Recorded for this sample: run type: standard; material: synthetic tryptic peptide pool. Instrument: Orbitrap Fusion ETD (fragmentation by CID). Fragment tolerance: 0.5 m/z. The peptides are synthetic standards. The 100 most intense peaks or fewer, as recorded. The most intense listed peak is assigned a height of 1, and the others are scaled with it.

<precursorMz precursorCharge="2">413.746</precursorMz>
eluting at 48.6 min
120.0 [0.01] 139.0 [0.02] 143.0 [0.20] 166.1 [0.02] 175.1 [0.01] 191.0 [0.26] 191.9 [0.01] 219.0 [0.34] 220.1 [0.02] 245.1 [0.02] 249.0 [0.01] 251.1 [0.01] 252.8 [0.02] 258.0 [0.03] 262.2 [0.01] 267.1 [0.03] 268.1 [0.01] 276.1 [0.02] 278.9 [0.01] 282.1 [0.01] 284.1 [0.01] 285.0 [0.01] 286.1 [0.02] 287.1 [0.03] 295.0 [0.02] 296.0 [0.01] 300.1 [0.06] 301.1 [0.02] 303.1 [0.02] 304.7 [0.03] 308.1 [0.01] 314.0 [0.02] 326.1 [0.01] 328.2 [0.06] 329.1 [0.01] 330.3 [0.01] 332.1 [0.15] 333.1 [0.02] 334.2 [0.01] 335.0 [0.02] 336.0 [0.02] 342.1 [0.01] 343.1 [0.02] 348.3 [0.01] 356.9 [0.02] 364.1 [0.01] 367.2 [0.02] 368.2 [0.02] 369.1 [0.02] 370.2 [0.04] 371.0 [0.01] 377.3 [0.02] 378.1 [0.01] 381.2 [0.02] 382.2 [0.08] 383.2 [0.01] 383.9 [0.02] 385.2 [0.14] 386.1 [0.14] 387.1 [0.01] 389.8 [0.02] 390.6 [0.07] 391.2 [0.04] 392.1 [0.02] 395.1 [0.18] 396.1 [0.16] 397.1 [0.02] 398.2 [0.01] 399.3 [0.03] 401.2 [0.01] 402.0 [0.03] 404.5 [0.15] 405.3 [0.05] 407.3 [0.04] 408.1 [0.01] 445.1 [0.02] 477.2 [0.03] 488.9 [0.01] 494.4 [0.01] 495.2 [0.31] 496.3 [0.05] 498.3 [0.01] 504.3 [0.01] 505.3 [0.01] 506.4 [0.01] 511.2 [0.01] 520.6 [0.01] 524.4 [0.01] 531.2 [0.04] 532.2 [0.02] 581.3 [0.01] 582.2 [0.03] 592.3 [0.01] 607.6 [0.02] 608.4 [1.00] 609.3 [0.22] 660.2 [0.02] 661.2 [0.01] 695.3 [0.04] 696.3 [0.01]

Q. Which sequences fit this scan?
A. SMILHLL
Match probability: 0.98
Lower-ranked matches: none

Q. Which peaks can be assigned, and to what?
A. 245.1: y2 | 382.2: y3 | 495.2: y4 | 608.4: y5 | 304.7: y5^2+ | 370.2: y6^2+ | 219.0: b2 | 332.1: b3 | 445.1: b4 | 582.2: b5 | 695.3: b6 | 477.2: y4-H2O | 314.0: b3-H2O | 191.0: a2 | 404.5: precursor-H2O^2+ | 383.2: y3 13C | 496.3: y4 13C | 609.3: y5 13C | 696.3: b6 13C

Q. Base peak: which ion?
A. The ion observed at m/z 608.4 is y5. It represents the last 5 residues (ILHLL), charge 1+.